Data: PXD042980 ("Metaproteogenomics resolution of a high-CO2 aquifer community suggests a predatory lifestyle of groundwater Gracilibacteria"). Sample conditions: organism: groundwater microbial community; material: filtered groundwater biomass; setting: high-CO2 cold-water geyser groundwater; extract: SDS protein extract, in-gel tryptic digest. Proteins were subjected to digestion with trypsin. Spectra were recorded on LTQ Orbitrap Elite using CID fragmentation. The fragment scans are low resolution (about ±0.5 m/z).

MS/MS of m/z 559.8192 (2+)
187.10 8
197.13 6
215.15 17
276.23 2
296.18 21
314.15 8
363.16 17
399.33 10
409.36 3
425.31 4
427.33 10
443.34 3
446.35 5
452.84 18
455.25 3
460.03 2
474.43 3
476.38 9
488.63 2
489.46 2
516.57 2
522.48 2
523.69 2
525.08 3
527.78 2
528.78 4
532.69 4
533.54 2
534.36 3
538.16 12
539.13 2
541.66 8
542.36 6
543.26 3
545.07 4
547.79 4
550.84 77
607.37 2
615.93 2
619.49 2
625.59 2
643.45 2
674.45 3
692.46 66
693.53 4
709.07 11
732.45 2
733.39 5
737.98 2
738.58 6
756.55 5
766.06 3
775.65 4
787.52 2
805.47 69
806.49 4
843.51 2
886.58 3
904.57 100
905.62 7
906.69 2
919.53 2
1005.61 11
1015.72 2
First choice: LTVLESLSEK (confident, 99%)
Formula: C49H87N11O18; Precursor mass error: +0.7 ppm; Bonds covered: 7 of 9; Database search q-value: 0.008
Identified fragments: y2 at 276.23, y3 at 363.16, y4 at 476.38, y6 at 692.46, y7 at 805.47, y8 at 904.57, y8^2 at 452.84, y9 at 1005.61, b2 at 215.15, b4 at 427.33, b6 at 643.45, b7 at 756.55, b8 at 843.51, y6-H2O at 674.45, y7-H2O at 787.52, y8-H2O at 886.58, b2-H2O at 197.13, b3-H2O at 296.18, b4-H2O at 409.36, b7-H2O at 738.58, a2 at 187.10, a4 at 399.33, precursor-H2O^2 at 550.84, y6+i at 693.53, y7+i at 806.49, y8+i at 905.62